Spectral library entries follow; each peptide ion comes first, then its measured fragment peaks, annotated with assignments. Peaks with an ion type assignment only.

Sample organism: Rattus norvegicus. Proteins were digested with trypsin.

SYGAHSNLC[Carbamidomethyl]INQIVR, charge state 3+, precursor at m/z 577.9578
101.071  36 Q immonium
110.072  56 H immonium
133.043  54 C(cam) immonium
136.076  45 Y immonium
158.092  11 y1-NH3
175.119  46 y1
185.165  27 int(IV-CO)
213.160  10 int(IV)
214.155  7 int(QI-CO)
223.108  100 a2
242.149  12 int(QI)
243.109  18 int(NQ)
266.124  12 int(GAH)
274.187  23 y2
356.192  13 int(INQ)
387.270  17 y3
515.330  21 y4
612.344  16 y5-NH3
629.372  47 y5
699.284  10 b7-H2O
717.292  16 b7
742.456  34 y6
830.377  22 b8
902.485  10 y7
Probability: 85%
Runners-up: SYGAHSNLC[Carbamidomethyl]INQLVR, 10%

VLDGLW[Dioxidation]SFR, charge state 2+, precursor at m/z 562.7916
120.081  17 F immonium
143.118  4 int(GL-CO)
158.093  15 y1-NH3
171.113  10 int(GL)
175.119  39 y1
185.165  100 a2
201.123  8 int(LD-CO)
213.160  14 b2
229.118  7 int(LD)
286.140  22 int(LDG)
306.108  7 int(W[Dioxidation]S)
409.220  57 y3
609.278  10 y4-H2O
627.289  22 y4
779.383  12 y6-H2O
797.394  58 y6
894.407  10 y7-H2O
895.397  5 y7-NH3
912.420  72 y7
1025.500  14 y8
Probability: 90%

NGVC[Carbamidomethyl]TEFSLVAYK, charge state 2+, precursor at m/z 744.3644
120.081  23 F immonium
129.102  49 y1-H2O
130.086  25 y1-NH3
133.043  38 C(cam) immonium
136.076  34 Y immonium
144.077  48 a2
147.113  40 y1
172.072  100 b2
254.113  29 b3-NH3
271.140  65 b3
310.176  29 y2
381.213  33 y3
480.281  14 y4
680.396  16 y6
1057.554  14 y9
1217.594  13 y10
Probability: 99%

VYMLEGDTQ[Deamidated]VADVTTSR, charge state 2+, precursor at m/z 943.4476
104.053  15 M immonium
136.076  62 Y immonium
235.144  58 a2
263.139  100 b2
394.180  24 b3
464.247  16 y4
563.315  38 y5
749.379  25 y7
848.447  24 y8
1078.534  27 y10
1250.590  32 y12
1379.621  27 y13
1492.699  16 y14
Probability: 98%

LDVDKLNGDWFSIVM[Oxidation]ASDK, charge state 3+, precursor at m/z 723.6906
120.081  100 F immonium
129.102  35 y1-H2O
130.086  14 y1-NH3
147.113  17 y1
159.092  82 W immonium
201.123  26 a2
229.118  20 b2
244.129  7 y2-H2O
247.111  10 int(VM[Oxidation])
262.140  14 y2
300.192  7 a3
349.172  12 y3
420.209  13 y4
503.245  14 y5-CH4SO
567.243  12 y5
602.315  17 y6-CH4SO
666.312  17 y6
715.399  7 y7-CH4SO
779.395  10 y7
802.429  22 y8-CH4SO
866.429  21 y8
949.497  9 y9-CH4SO
970.480  9 b9
Probability: 99%